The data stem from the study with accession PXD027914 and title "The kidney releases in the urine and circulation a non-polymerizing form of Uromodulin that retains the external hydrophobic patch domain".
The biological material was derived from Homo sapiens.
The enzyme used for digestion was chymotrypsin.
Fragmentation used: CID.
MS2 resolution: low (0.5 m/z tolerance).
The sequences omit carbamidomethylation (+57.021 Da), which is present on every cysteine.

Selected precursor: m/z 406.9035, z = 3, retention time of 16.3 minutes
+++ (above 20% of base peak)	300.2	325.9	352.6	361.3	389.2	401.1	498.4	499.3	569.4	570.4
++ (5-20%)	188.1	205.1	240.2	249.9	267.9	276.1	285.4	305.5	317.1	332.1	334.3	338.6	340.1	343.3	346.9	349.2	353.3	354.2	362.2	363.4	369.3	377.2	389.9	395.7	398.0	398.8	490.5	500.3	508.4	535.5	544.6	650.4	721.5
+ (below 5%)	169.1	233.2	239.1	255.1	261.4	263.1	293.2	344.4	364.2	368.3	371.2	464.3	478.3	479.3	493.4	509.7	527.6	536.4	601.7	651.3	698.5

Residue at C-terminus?
Leucine or isoleucine (L/I)

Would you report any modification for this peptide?
Yes, the peptide carries cyclisation to pyroglutamate on the N-terminus.

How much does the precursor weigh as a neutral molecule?
1217.689 Da [(m/z − 1.00728) × 3].

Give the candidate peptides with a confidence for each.
(pyro)-QQKPGQAPRLL (firm, 99%)

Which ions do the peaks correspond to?
498.4 is y4+ | 249.9 is y4++ | 569.4 is y5+ | 349.2 is y6++ | 240.2 is b2+ | 650.4 is b6+ | 721.5 is b7+ | 361.3 is b7++ | 363.4 is b10+++ | 317.1 is b6-NH3++ or b6-H2O++ | 325.9 is b6++ or b9+++ | 499.3 is y4+ isotope | 651.3 is b6+ isotope

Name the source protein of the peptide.
Immunoglobulin kappa variable 3D-7 (IGKV3D-7, A0A0C4DH55), residues 61 to 71 (shared; other genes: 6).